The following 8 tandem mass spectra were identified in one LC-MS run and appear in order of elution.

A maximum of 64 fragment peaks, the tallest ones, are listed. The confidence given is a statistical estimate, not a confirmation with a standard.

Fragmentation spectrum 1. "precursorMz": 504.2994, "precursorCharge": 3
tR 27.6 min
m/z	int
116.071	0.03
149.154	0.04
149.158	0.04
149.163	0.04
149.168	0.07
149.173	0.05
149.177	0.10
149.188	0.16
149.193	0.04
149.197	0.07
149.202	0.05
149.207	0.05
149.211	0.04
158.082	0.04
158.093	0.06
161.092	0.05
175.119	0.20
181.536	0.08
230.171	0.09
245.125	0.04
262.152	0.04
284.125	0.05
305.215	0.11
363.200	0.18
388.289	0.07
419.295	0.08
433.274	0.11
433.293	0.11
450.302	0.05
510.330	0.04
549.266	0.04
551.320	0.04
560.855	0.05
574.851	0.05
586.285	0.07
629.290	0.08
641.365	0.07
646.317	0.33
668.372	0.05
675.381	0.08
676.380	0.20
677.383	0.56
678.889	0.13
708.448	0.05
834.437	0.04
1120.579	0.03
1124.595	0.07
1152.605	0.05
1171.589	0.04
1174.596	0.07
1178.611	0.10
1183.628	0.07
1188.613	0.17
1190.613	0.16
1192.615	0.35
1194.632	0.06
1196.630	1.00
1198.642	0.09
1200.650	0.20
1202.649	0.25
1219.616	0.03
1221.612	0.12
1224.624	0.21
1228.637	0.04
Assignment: (tmtpro)-QK(tmtpro)PGETSR, 99%
Elemental formula: C52[13C]14H113N15[15N]4O20; Calculated mass: 1509.8760 Da; Backbone bonds with an ion: 7 of 7; Order not fixed by the main ion series: none
Fragment matches: 646.317: y6+, 175.119: y1+, 363.200: y3+, 433.293: b2++, 305.215: intact tag, 433.274: b1+, 629.290: y6-NH3+, 158.093: y1-NH3+, 574.851: b5++, 510.330: b4++, 549.266: y5+, 262.152: y2+, 245.125: y2-NH3+

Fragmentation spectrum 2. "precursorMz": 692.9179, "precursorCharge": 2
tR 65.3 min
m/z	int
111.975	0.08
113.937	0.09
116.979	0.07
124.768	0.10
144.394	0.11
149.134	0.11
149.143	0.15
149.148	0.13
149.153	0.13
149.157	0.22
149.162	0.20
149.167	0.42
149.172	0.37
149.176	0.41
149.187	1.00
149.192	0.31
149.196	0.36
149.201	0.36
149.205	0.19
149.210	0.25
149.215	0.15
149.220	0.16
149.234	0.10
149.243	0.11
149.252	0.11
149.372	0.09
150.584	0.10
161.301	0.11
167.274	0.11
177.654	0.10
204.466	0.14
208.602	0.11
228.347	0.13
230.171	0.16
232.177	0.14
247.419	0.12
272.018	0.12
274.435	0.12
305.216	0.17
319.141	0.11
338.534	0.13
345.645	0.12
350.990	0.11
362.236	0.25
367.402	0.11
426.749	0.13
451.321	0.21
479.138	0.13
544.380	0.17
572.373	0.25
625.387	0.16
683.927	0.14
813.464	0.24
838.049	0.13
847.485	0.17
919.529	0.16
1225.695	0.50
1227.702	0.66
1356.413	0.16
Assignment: (tmtpro)-GPITSSSK(tmtpro), 90%
Elemental formula: C48[13C]14H107N11[15N]4O19; Calculated mass: 1383.8219 Da; Backbone bonds with an ion: 5 of 7; Order not fixed by the main ion series: P2-I3, T4-S5
Fragment matches: 362.236: b1+, 572.373: b3+, 813.464: y5+, 451.321: y1+, 544.380: a3+, 305.216: intact tag, 847.485: b6+, 625.387: y3+

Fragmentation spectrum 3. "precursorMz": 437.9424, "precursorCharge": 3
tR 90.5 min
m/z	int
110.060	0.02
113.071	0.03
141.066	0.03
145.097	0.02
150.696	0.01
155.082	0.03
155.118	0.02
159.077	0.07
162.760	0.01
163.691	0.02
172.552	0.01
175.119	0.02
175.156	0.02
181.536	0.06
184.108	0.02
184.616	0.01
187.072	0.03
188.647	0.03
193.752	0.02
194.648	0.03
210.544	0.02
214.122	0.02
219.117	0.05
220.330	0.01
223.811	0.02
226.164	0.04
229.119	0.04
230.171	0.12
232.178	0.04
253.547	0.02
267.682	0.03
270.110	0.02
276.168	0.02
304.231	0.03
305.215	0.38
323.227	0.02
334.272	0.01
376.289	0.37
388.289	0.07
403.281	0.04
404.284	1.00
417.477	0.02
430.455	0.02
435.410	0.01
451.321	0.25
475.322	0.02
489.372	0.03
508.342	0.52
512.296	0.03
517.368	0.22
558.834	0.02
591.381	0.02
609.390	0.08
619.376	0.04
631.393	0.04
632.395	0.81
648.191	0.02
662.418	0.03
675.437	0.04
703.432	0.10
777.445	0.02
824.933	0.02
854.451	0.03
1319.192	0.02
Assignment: (tmtpro)-VIDATGK(tmtpro), 95%
Elemental formula: C46[13C]14H104N10[15N]4O17; Calculated mass: 1310.8055 Da; Backbone bonds with an ion: 6 of 6; Order not fixed by the main ion series: none
Fragment matches: 404.284: b1+, 632.395: b3+, 508.342: y2+, 305.215: intact tag, 376.289: a1+, 451.321: y1+, 517.368: b2+, 703.432: b4+, 609.390: y3+, 159.077: int. TG, 229.119: int. ID, 675.437: a4+, 226.164: y1++, 141.066: int. TG-H2O, 662.418: y4-H2O+, 489.372: a2+, 187.072: int. DA, 591.381: y3-H2O+, 777.445: y5-H2O+

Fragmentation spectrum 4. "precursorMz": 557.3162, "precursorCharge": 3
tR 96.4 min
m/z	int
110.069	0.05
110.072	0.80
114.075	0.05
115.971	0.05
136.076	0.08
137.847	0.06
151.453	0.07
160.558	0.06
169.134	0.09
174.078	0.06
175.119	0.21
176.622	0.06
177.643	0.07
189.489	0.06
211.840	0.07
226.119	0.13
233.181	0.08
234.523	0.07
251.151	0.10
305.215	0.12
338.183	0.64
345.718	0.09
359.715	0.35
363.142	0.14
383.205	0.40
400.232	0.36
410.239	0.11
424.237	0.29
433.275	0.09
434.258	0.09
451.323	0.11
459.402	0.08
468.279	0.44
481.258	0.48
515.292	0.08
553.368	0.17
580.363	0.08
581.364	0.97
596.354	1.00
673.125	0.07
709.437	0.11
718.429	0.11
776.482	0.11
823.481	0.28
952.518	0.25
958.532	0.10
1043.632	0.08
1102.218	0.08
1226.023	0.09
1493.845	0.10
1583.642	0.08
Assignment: (tmtpro)-YLHENLPVPQR, 99%
Elemental formula: C70[13C]7H121N19[15N]2O20; Calculated mass: 1668.9272 Da; Backbone bonds with an ion: 8 of 10; Order not fixed by the main ion series: P7-V8, P9-Q10
Fragment matches: 596.354: y5+, 581.364: b2+, 110.072: H immonium, 481.258: b5++, 468.279: b1+, 383.205: y3-NH3+, 400.232: y3+, 359.715: b3++, 424.237: b4++, 823.481: y7+, 952.518: y8+, 175.119: y1+, 553.368: a2+, 226.119: int. PQ, 305.215: intact tag, 709.437: y6+, 718.429: b3+, 251.151: int. LH, 136.076: Y immonium

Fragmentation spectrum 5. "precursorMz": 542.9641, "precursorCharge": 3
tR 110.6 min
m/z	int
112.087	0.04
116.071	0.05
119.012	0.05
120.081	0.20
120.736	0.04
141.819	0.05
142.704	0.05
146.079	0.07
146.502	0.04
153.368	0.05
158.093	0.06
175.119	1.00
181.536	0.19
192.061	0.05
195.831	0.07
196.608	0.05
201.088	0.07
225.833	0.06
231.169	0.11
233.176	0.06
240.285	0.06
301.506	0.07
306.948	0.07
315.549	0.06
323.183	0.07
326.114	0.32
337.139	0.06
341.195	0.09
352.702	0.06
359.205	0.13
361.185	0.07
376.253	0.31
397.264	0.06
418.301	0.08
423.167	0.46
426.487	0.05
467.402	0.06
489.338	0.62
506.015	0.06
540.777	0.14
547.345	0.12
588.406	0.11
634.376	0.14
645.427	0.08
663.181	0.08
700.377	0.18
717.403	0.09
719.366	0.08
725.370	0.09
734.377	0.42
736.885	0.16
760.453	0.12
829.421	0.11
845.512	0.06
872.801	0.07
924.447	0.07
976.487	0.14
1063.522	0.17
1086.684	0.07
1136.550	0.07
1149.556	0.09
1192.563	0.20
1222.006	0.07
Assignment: (tmtpro)-LESFESLRGER, 99%
Elemental formula: C64[13C]7H116N18[15N]2O23; Calculated mass: 1625.8698 Da; Backbone bonds with an ion: 6 of 10; Order not fixed by the main ion series: F4-E5, S6-R8, G9-E10
Fragment matches: 175.119: y1+, 120.081: F immonium, 1192.563: y10-NH3+, 700.377: y6-NH3+, 1063.522: y9-NH3+, 976.487: y8-NH3+, 634.376: b3+, 540.777: y9++, 359.205: y6++, 547.345: b2+, 829.421: y7-NH3+, 717.403: y6+, 418.301: b1+, 361.185: y3+, 158.093: y1-NH3+, 112.087: R-NH3 immonium

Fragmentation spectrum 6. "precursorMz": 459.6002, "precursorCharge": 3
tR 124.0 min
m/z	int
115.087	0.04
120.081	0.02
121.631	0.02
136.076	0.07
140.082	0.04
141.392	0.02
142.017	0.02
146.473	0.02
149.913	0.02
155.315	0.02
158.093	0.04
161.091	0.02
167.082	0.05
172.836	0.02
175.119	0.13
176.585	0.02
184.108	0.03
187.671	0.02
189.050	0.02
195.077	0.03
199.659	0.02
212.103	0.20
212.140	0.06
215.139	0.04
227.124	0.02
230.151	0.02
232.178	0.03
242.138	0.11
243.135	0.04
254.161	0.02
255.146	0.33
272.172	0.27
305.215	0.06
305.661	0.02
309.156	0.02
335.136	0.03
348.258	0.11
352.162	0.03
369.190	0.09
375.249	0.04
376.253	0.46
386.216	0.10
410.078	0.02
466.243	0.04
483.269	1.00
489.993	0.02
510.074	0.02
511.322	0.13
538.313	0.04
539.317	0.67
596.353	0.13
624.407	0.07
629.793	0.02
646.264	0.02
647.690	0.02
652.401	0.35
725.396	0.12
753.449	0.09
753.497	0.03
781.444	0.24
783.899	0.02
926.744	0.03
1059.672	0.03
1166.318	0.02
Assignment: (tmtpro)-AYLEIPNPR, 99%
Elemental formula: C57[13C]7H102N14[15N]2O17; Calculated mass: 1375.7784 Da; Backbone bonds with an ion: 8 of 8; Order not fixed by the main ion series: none
Fragment matches: 483.269: y4+, 539.317: b2+, 376.253: b1+, 652.401: b3+, 255.146: y2-NH3+, 272.172: y2+, 781.444: b4+, 212.103: int. PN, 511.322: a2+, 596.353: y5+, 175.119: y1+, 725.396: y6+, 348.258: a1+, 242.138: y4++, 386.216: y3+, 753.449: a4+, 369.190: y3-NH3+, 624.407: a3+, 136.076: Y immonium, 305.215: intact tag, 215.139: int. LE-CO, 466.243: y4-NH3+, 243.135: int. LE, 158.093: y1-NH3+, 184.108: int. PN-CO, 254.161: y2-H2O+, 309.156: int. PNP

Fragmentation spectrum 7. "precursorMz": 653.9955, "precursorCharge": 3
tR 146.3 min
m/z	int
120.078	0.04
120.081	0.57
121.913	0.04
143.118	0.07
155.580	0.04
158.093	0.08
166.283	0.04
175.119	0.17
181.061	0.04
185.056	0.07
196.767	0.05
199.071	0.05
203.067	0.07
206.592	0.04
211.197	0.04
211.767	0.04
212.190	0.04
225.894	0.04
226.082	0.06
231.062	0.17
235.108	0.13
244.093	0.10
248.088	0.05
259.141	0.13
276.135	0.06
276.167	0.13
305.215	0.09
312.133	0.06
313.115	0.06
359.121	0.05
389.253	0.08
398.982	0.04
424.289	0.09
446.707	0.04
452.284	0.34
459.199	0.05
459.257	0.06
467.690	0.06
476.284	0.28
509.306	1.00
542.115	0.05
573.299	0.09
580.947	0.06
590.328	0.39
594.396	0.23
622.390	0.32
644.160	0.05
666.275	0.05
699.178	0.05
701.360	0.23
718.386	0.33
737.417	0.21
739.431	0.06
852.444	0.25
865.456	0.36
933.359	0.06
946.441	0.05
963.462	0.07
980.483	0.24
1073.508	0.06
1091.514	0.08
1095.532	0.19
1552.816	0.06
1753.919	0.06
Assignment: (tmtpro)-FGIDDQDFQNSLTR, 99%
Elemental formula: C79[13C]7H131N21[15N]2O29; Calculated mass: 1958.9659 Da; Backbone bonds with an ion: 12 of 13; Order not fixed by the main ion series: Q6-D7
Fragment matches: 509.306: b2+, 120.081: F immonium, 590.328: y5+, 865.456: y7+, 452.284: b1+, 718.386: y6+, 622.390: b3+, 476.284: y4+, 852.444: b5+, 594.396: a3+, 701.360: y6-NH3+, 737.417: b4+, 1095.532: b7+, 231.062: int. DD, 175.119: y1+, 276.167: y2+, 259.141: y2-NH3+, 244.093: int. DQ, 305.215: intact tag, 573.299: y5-NH3+, 424.289: a1+, 158.093: y1-NH3+, 1091.514: y9-NH3+, 389.253: y3+, 203.067: int. DD-CO, 276.135: int. FQ, 459.257: y4-NH3+, 359.121: int. DDQ

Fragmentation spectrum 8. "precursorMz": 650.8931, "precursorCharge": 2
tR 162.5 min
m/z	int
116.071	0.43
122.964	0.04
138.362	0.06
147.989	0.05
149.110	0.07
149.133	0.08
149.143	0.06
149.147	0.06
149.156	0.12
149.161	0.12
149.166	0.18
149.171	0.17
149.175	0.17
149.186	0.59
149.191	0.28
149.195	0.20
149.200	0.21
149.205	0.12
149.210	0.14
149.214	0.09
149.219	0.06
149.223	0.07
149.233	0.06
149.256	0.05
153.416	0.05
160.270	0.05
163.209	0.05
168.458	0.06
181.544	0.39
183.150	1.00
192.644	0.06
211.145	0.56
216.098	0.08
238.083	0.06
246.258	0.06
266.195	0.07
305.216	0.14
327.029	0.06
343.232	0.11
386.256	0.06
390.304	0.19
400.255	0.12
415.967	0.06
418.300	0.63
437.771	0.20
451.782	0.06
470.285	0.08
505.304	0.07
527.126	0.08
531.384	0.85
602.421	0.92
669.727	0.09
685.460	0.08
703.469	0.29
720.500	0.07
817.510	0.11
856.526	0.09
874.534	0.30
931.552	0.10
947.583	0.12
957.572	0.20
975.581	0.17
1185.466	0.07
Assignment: (tmtpro)-LLATNGTPLP, 99%
Elemental formula: C53[13C]7H102N12[15N]2O17; Calculated mass: 1299.7723 Da; Backbone bonds with an ion: 8 of 9; Order not fixed by the main ion series: P8-L9
Fragment matches: 602.421: b3+, 531.384: b2+, 418.300: b1+, 211.145: y2-H2O+, 116.071: y1+, 874.534: b6+, 703.469: b4+, 957.572: b7-H2O+, 390.304: a1+, 975.581: b7+, 305.216: intact tag, 947.583: a7+, 817.510: b5+, 856.526: b6-H2O+, 685.460: b4-H2O+

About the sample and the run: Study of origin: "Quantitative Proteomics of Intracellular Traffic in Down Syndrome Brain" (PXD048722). The material is from Mus musculus. The sample: strain: Ts65Dn x B6C3F1 offspring; material: cerebral cortex synaptic fraction; extract: Triton-insoluble synaptic fraction. Protein cleavage by trypsin. Instrument of acquisition: Orbitrap Fusion.